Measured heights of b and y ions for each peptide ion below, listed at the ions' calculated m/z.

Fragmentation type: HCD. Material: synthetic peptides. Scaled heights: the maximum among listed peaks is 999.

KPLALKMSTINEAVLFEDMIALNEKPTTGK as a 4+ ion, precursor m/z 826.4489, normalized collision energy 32
- 147.113;75 "y1"
- 204.134;158 "y2"
- 226.155;136 "b2"
- 254.145;32 "y7+++"
- 305.182;143 "y3"
- 339.239;121 "b3"
- 406.230;51 "y4"
- 410.276;122 "b4"
- 435.267;14 "b8++"
- 437.735;61 "y8++"
- 485.791;36 "b9++"
- 494.277;109 "y9++"
- 499.622;16 "b14+++"
- 503.282;999 "y5"
- 523.360;327 "b5"
- 529.796;161 "y10++"
- 537.316;18 "b15+++"
- 542.333;67 "b10++"
- 565.287;15 "y15+++"
- 586.338;111 "y11++"
- 586.339;111 "b16+++"
- 599.355;77 "b11++"
- 602.982;14 "y16+++"
- 629.353;15 "b17+++"
- 631.377;275 "y6"
- 651.455;80 "b6"
- 651.858;86 "y12++"
- 663.876;193 "b12++"
- 699.395;432 "b13++"
- 709.371;104 "y13++"
- 748.929;437 "b14++"
- 760.420;171 "y7"
- 773.893;153 "y14++"
- 782.496;49 "b7"
- 805.471;272 "b15++"
- 847.427;365 "y15++"
- 869.528;37 "b8"
- 874.463;404 "y8"
- 879.005;74 "b16++"
- 903.969;350 "y16++"
- 943.526;37 "b17++"
- 953.503;161 "y17++"
- 987.547;331 "y9"
- 989.022;99 "y18++"
- 1001.040;259 "b18++"
- 1026.547;26 "y28+++"
- 1053.543;60 "y19++"
- 1058.584;568 "y10"
- 1066.560;84 "b19++"
- 1083.659;77 "b10"
- 1110.564;89 "y20++"
- 1158.621;26 "b21++"
- 1171.668;152 "y11"
- 1197.702;27 "b11"
- 1302.709;52 "y12"
- 1326.745;29 "b12"
- 1397.782;40 "b13"
- 1417.736;62 "y13"
- 1496.850;28 "b14"
- 1546.778;47 "y14"
- 1693.847;38 "y15"
- 1806.931;13 "y16"

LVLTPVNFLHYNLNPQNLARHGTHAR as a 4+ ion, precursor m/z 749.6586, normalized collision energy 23
- 175.119;36 "y1"
- 213.160;816 "b2"
- 326.244;214 "b3"
- 427.292;229 "b4"
- 679.363;55 "y12++"
- 791.741;27 "y20+++"
- 819.117;25 "b21+++"
- 857.114;999 "y22+++"
- 890.797;563 "y23+++"
- 928.492;939 "y24+++"
- 931.480;44 "y16++"
- 932.509;30 "b16++"
- 961.514;37 "y25+++"
- 1000.010;31 "y17++"

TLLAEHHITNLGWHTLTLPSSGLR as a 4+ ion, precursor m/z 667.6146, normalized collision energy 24
- 175.119;5 "y1"
- 215.139;329 "b2"
- 308.674;178 "y6++"
- 328.223;46 "b3"
- 345.224;4 "y3"
- 365.216;9 "y7++"
- 399.260;14 "b4"
- 401.714;12 "b7++"
- 432.257;21 "y4"
- 458.256;23 "b8++"
- 508.780;24 "b9++"
- 519.289;41 "y5"
- 541.951;23 "b14+++"
- 565.801;22 "b10++"
- 575.634;82 "b15+++"
- 591.336;30 "y11++"
- 613.328;47 "b16+++"
- 616.341;387 "y6"
- 622.343;14 "b11++"
- 647.011;94 "b17+++"
- 650.854;6 "b12++"
- 665.362;5 "b6"
- 668.366;609 "y18+++"
- 684.375;9 "y12++"
- 684.706;33 "b18+++"
- 712.886;26 "y13++"
- 714.052;46 "y19+++"
- 729.425;42 "y7"
- 743.894;6 "b13++"
- 757.066;55 "y20+++"
- 769.428;24 "y14++"
- 775.078;59 "b21+++"
- 780.745;260 "y21+++"
- 794.085;4 "b22+++"
- 802.421;31 "b7"
- 812.423;214 "b14++"
- 818.440;999 "y22+++"
- 826.449;30 "y15++"
- 830.473;122 "y8"
- 856.134;32 "y23+++"
- 862.947;29 "b15++"
- 876.973;57 "y16++"
- 915.505;6 "b8"
- 919.489;28 "b16++"
- 933.515;39 "y17++"
- 943.557;56 "y9"
- 970.013;43 "b17++"
- 1002.045;23 "y18++"
- 1026.555;31 "b18++"
- 1044.605;45 "y10"

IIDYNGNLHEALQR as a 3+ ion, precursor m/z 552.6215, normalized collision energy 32
- 175.119;85 "y1"
- 227.175;148 "b2"
- 303.178;59 "y2"
- 342.202;52 "b3"
- 377.204;54 "y6++"
- 416.262;62 "y3"
- 433.746;25 "y7++"
- 487.299;155 "y4"
- 490.767;35 "y8++"
- 519.278;148 "y9++"
- 576.299;253 "y10++"
- 616.341;228 "y5"
- 619.309;4 "b5"
- 657.831;336 "y11++"
- 676.330;7 "b6"
- 715.345;999 "y12++"
- 753.400;348 "y6"
- 771.887;229 "y13++"
- 790.373;8 "b7"
- 866.484;111 "y7"
- 980.527;48 "y8"
- 1037.549;107 "y9"
- 1151.592;62 "y10"
- 1240.596;3 "b11"
- 1314.655;4 "y11"

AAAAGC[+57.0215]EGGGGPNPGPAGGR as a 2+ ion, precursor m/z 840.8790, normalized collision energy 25
- 143.081;26 "b2"
- 175.119;48 "y1"
- 214.119;121 "b3"
- 232.140;49 "y2"
- 285.156;82 "b4"
- 289.162;134 "y3"
- 342.177;38 "b5"
- 360.199;32 "y4"
- 457.252;220 "y5"
- 502.208;77 "b6"
- 514.273;68 "y6"
- 525.757;13 "y13++"
- 611.326;999 "y7"
- 631.250;134 "b7"
- 670.294;71 "y15++"
- 688.272;63 "b8"
- 698.805;199 "y16++"
- 734.323;255 "y17++"
- 745.293;59 "b9"
- 769.842;245 "y18++"
- 802.315;69 "b10"
- 805.360;28 "y19++"
- 822.422;190 "y9"
- 859.336;129 "b11"
- 879.443;157 "y10"
- 936.465;103 "y11"
- 993.486;125 "y12"
- 1050.508;367 "y13"
- 1070.432;361 "b13"
- 1167.485;25 "b14"
- 1179.550;171 "y14"
- 1224.506;64 "b15"
- 1339.581;77 "y15"
- 1392.596;49 "b17"
- 1396.602;170 "y16"
- 1467.639;30 "y17"

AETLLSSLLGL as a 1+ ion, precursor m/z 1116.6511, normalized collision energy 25
- 201.087;43 "b2"
- 302.135;93 "b3"
- 302.207;96 "y3"
- 415.219;316 "b4"
- 528.303;523 "b5"
- 589.356;144 "y6"
- 615.335;407 "b6"
- 702.367;523 "b7"
- 815.451;999 "b8"
- 928.535;873 "b9"
- 985.556;463 "b10"

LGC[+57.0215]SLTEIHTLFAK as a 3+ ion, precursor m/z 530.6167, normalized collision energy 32
- 147.113;599 "y1"
- 171.113;864 "b2"
- 183.113;14 "y3++"
- 218.150;614 "y2"
- 331.143;410 "b3"
- 358.708;280 "y6++"
- 365.218;484 "y3"
- 415.250;287 "y7++"
- 418.175;85 "b4"
- 478.302;255 "y4"
- 479.771;113 "y8++"
- 506.250;15 "b9++"
- 530.295;999 "y9++"
- 556.774;24 "b10++"
- 579.350;617 "y5"
- 586.837;473 "y10++"
- 630.353;779 "y11++"
- 632.307;16 "b6"
- 710.369;390 "y12++"
- 716.409;839 "y6"
- 722.369;25 "b13++"
- 738.879;737 "y13++"
- 761.350;32 "b7"
- 829.493;424 "y7"
- 958.536;390 "y8"
- 1059.583;798 "y9"
- 1112.541;49 "b10"
- 1172.667;200 "y10"
- 1259.699;268 "y11"